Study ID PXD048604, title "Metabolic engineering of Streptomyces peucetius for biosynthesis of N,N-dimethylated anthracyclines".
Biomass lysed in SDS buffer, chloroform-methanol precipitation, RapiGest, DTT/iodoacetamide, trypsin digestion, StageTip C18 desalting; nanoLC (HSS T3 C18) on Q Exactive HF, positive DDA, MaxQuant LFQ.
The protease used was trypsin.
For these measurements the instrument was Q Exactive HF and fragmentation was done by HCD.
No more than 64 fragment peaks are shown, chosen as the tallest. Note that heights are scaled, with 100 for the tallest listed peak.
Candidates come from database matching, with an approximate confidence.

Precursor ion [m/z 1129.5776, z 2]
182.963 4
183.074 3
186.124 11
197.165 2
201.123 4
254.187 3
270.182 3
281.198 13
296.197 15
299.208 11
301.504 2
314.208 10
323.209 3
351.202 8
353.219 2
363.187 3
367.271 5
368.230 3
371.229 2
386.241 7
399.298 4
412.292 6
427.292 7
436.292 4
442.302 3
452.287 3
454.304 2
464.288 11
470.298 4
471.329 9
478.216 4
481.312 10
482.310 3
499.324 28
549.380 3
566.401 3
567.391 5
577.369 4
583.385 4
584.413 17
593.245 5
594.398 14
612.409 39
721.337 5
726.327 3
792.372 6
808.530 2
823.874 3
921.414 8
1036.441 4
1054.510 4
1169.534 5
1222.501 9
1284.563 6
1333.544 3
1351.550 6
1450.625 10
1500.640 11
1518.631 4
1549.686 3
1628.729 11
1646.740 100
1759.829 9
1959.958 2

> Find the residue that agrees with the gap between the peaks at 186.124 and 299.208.
Observed difference: 113.084. Matching residue: leucine or isoleucine (L/I). Residue mass: 113.084.

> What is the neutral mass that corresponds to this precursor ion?
2257.141 Da, from (m/z − 1.00728) × 2.

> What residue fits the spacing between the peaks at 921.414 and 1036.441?
A residue mass of 115.027, that of aspartate (D), matches the observed gap of 115.027.

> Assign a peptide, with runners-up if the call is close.
GKLSLIPVVEGEDEAKDDTDK - 99%

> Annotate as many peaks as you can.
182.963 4 none
183.074 3 none
186.124 11 b(2)
197.165 2 none
201.123 4 LS internal
254.187 3 none
270.182 3 none
281.198 13 b(3)-18
296.197 15 PVV internal
299.208 11 b(3)
301.504 2 none
314.208 10 LSL internal
323.209 3 none
351.202 8 none
353.219 2 none
363.187 3 y(3)
367.271 5 none
368.230 3 b(4)-18
371.229 2 none
386.241 7 b(4)
399.298 4 none
412.292 6 none
427.292 7 LSLI internal
436.292 4 none
442.302 3 KLSL internal
452.287 3 none
454.304 2 none
464.288 11 none
470.298 4 none
471.329 9 a(5)
478.216 4 y(4)
481.312 10 b(5)-18
482.310 3 none
499.324 28 b(5)
549.380 3 none
566.401 3 none
567.391 5 none
577.369 4 none
583.385 4 none
584.413 17 a(6)
593.245 5 y(5)
594.398 14 b(6)-18
612.409 39 b(6)
721.337 5 y(6)
726.327 3 none
792.372 6 y(7)
808.530 2 b(8)
823.874 3 y(15)^2+
921.414 8 y(8)
1036.441 4 y(9)
1054.510 4 none
1169.534 5 none
1222.501 9 y(11)
1284.563 6 none
1333.544 3 y(12)-18
1351.550 6 y(12)
1450.625 10 y(13)
1500.640 11 none
1518.631 4 none
1549.686 3 y(14)
1628.729 11 y(15)-18
1646.740 100 y(15)
1759.829 9 y(16)
1959.958 2 y(18)

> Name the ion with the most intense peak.
The ion y(15) gives the peak at m/z 1646.740; it corresponds to the last 15 residues (PVVEGEDEAKDDTDK), charge 1+.

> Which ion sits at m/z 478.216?
m/z 478.216 = y(4); the last 4 residues (DTDK), charge 1+.

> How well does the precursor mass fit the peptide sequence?
The deviation from the calculated m/z of 1129.5735 is +3.6 ppm.